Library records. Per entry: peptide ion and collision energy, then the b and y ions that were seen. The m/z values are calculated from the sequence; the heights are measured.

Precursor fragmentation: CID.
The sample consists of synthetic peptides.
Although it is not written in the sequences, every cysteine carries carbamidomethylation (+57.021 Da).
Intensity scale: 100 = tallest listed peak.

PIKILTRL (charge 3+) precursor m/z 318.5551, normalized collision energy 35
[132.102, 3.6%] y1
[195.129, 1.8%] y3++
[211.144, 19.6%] b2
[226.665, 16.1%] b4++
[251.671, 14.3%] y4++
[283.207, 25.0%] b5++
[288.203, 8.9%] y2
[308.213, 5.4%] y5++
[339.239, 12.5%] b3
[372.261, 35.7%] y6++
[389.251, 100.0%] y3
[411.782, 8.9%] b7++
[428.803, 62.5%] y7++
[452.323, 10.7%] b4
[502.335, 39.3%] y4
[615.419, 17.9%] y5

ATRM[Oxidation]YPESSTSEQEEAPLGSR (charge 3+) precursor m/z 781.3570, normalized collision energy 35
[265.158, 2.0%] y5++
[319.172, 9.0%] y3
[432.257, 3.0%] y4
[433.197, 2.0%] b7++
[476.713, 2.0%] b8++
[493.749, 3.0%] y9++
[520.229, 3.0%] b9++
[529.309, 100.0%] y5
[558.270, 2.0%] y10++
[570.753, 8.0%] b10++
[600.346, 45.0%] y6
[601.786, 14.0%] y11++
[614.269, 5.0%] b11++
[639.292, 14.0%] b5
[652.310, 6.0%] y12++
[678.790, 14.0%] b12++
[695.826, 2.0%] y13++
[729.389, 40.0%] y7
[736.345, 2.0%] b6
[739.342, 3.0%] y14++
[742.820, 27.0%] b13++
[807.341, 35.0%] b14++
[852.390, 15.0%] y16++
[858.432, 29.0%] y8
[865.387, 7.0%] b7
[871.862, 47.0%] b15++
[907.381, 98.0%] b16++
[952.419, 6.0%] b8
[955.907, 1.0%] b17++
[986.490, 17.0%] y9
[1012.449, 20.0%] b18++
[1039.451, 4.0%] b9
[1040.960, 6.0%] b19++
[1084.476, 6.0%] b20++
[1085.490, 4.0%] y19++
[1115.533, 6.0%] y10
[1140.499, 6.0%] b10
[1202.565, 6.0%] y11
[1227.531, 3.0%] b11
[1303.612, 1.0%] y12
[1356.574, 6.0%] b12

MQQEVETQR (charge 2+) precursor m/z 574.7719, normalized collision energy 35
[175.119, 2.0%] y1
[260.106, 33.0%] b2
[303.178, 5.0%] y2
[388.165, 11.0%] b3
[404.225, 24.0%] y3
[445.222, 7.0%] y7++
[509.252, 11.0%] y8++
[517.208, 16.0%] b4
[533.268, 46.0%] y4
[616.276, 17.0%] b5
[632.336, 30.0%] y5
[745.319, 9.0%] b6
[761.379, 39.0%] y6
[846.366, 3.0%] b7
[889.437, 100.0%] y7
[974.425, 3.0%] b8
[1017.496, 3.0%] y8

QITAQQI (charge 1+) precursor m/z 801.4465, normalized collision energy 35
[242.150, 12.5%] b2
[260.160, 10.2%] y2
[343.198, 2.3%] b3
[388.219, 39.8%] y3
[414.235, 10.2%] b4
[459.256, 28.4%] y4
[542.293, 95.5%] b5
[560.304, 77.3%] y5
[670.352, 100.0%] b6
[673.388, 3.4%] y6

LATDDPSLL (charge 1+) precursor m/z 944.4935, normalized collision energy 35
[332.218, 1.0%] y3
[429.271, 33.0%] y4
[516.230, 7.0%] b5
[544.298, 4.0%] y5
[613.283, 2.0%] b6
[659.325, 1.0%] y6
[700.315, 10.0%] b7
[760.372, 9.0%] y7
[813.399, 100.0%] b8
[831.409, 2.0%] y8

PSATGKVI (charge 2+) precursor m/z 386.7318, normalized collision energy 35
[132.102, 16.7%] y1
[185.092, 47.0%] b2
[231.170, 39.4%] y2
[256.129, 13.6%] b3
[271.650, 7.6%] b6++
[321.184, 100.0%] b7++
[357.177, 16.7%] b4
[359.265, 4.5%] y3
[414.198, 4.5%] b5
[416.287, 21.2%] y4
[517.334, 33.3%] y5
[542.293, 71.2%] b6
[588.372, 93.9%] y6
[641.362, 40.9%] b7
[675.404, 57.6%] y7

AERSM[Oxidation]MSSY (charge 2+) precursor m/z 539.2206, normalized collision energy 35
[182.081, 52.0%] y1
[201.087, 4.0%] b2
[269.113, 64.0%] y2
[356.145, 23.0%] y3
[357.188, 19.0%] b3
[361.652, 3.0%] b6++
[405.168, 14.0%] b7++
[444.220, 4.0%] b4
[448.684, 62.0%] b8++
[487.186, 15.0%] y4
[503.702, 4.0%] y8++
[591.255, 26.0%] b5
[634.221, 2.0%] y5
[721.253, 10.0%] y6
[722.296, 90.0%] b6
[809.328, 100.0%] b7
[877.354, 13.0%] y7
[896.360, 95.0%] b8

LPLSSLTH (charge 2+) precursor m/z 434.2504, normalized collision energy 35
[156.077, 4.0%] y1
[211.144, 10.0%] b2
[257.124, 1.0%] y2
[324.228, 3.0%] b3
[329.182, 2.0%] y6++
[370.208, 2.0%] y3
[377.708, 100.0%] y7++
[411.260, 5.0%] b4
[457.241, 5.0%] y4
[544.273, 17.0%] y5
[657.357, 22.0%] y6
[712.424, 1.0%] b7
[754.409, 9.0%] y7

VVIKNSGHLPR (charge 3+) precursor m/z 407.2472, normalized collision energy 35
[199.144, 14.0%] b2
[261.661, 7.0%] y4++
[272.172, 11.0%] y2
[385.256, 13.0%] y3
[390.709, 7.0%] y7++
[418.243, 7.0%] b8++
[454.757, 19.0%] y8++
[474.785, 3.0%] b9++
[511.299, 100.0%] y9++
[522.315, 3.0%] y4
[560.833, 13.0%] y10++
[579.336, 1.0%] y5
[666.368, 2.0%] y6
[698.420, 2.0%] b7
[780.411, 7.0%] y7

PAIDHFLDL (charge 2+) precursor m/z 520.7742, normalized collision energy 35
[169.097, 3.0%] b2
[247.129, 9.0%] y2
[341.171, 9.0%] b6++
[360.213, 2.0%] y3
[397.208, 9.0%] b4
[455.227, 100.0%] b8++
[507.281, 3.0%] y4
[534.267, 8.0%] b5
[644.340, 3.0%] y5
[681.336, 15.0%] b6
[759.367, 4.0%] y6
[794.420, 21.0%] b7
[872.451, 9.0%] y7
[909.446, 10.0%] b8
[943.488, 4.0%] y8

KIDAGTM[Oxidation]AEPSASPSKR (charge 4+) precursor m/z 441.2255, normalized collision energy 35
[244.153, 2.0%] y4++
[277.156, 6.0%] y8+++
[287.669, 2.0%] y5++
[293.663, 2.0%] b6++
[367.181, 6.0%] b7++
[392.861, 7.0%] y11+++
[402.700, 3.0%] b8++
[415.230, 100.0%] y8++
[426.543, 6.0%] y12+++
[428.250, 9.0%] b4
[467.221, 22.0%] b9++
[479.751, 3.0%] y9++
[485.272, 2.0%] b5
[487.299, 4.0%] y4
[507.572, 1.0%] y15+++
[515.747, 28.0%] b10++
[545.267, 1.0%] y16+++
[586.320, 3.0%] b6
[588.788, 7.0%] y11++
[733.355, 2.0%] b7

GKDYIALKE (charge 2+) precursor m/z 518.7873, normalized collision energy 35
[148.060, 1.0%] y1
[186.124, 17.0%] b2
[230.642, 2.0%] y4++
[276.155, 31.0%] y2
[301.151, 18.0%] b3
[389.239, 15.0%] y3
[426.229, 3.0%] y7++
[445.261, 8.0%] b8++
[460.277, 45.0%] y4
[464.214, 14.0%] b4
[490.277, 12.0%] y8++
[573.361, 27.0%] y5
[577.298, 33.0%] b5
[648.335, 25.0%] b6
[736.424, 39.0%] y6
[761.419, 100.0%] b7
[851.451, 76.0%] y7
[889.514, 22.0%] b8